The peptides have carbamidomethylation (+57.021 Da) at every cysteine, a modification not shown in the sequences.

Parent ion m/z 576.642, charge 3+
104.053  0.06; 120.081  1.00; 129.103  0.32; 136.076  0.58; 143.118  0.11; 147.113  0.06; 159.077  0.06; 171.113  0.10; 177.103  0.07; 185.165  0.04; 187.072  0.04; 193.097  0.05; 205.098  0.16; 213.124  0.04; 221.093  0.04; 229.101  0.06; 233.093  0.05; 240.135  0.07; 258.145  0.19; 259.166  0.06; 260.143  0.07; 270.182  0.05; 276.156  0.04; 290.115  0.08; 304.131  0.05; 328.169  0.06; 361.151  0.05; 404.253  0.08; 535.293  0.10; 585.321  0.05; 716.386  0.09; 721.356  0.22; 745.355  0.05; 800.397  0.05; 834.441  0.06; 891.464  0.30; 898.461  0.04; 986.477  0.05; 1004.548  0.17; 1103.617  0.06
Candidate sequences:
1) FGYSAVVLGLGEMKEK (near certain, 99%)
Elemental formula: C79H126N18O23S | Share of listed intensity explained: 82% | Source protein: Large ribosomal subunit protein uL3 (rplC, A0A0B7H2S9) | Residues whose order the peaks leave open: F1-G2, Y3-V6, G11-E12
Marked peaks:
104.053  0.06 (imm(M)); 120.081  1.00 (imm(F)); 129.103  0.32 (y1-H2O); 136.076  0.58 (imm(Y)); 143.118  0.11 (AV-CO internal); 147.113  0.06 (y1); 159.077  0.06 (SA internal); 171.113  0.10 (AV internal); 177.103  0.07 (a2); 185.165  0.04 (?); 187.072  0.04 (GE internal); 193.097  0.05 (GY-CO internal); 205.098  0.16 (b2); 213.124  0.04 (?); 221.093  0.04 (GY internal); 229.101  0.06 (?); 233.093  0.05 (?); 240.135  0.07 (?); 258.145  0.19 (y2-H2O); 259.166  0.06 (?); 260.143  0.07 (MK internal); 270.182  0.05 (AVV internal); 276.156  0.04 (y2); 290.115  0.08 (?); 304.131  0.05 (?); 328.169  0.06 (?); 361.151  0.05 (?); 404.253  0.08 (y3); 535.293  0.10 (y4); 585.321  0.05 (?); 716.386  0.09 (?); 721.356  0.22 (y6); 745.355  0.05 (?); 800.397  0.05 (?); 834.441  0.06 (y7); 891.464  0.30 (y8); 898.461  0.04 (?); 986.477  0.05 (?); 1004.548  0.17 (y9); 1103.617  0.06 (y10)

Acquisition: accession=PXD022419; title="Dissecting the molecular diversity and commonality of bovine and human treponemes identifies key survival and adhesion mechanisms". Recorded for this sample: material: cell pellet. Peptides were produced with trypsin as the protease. MS used: Q Exactive.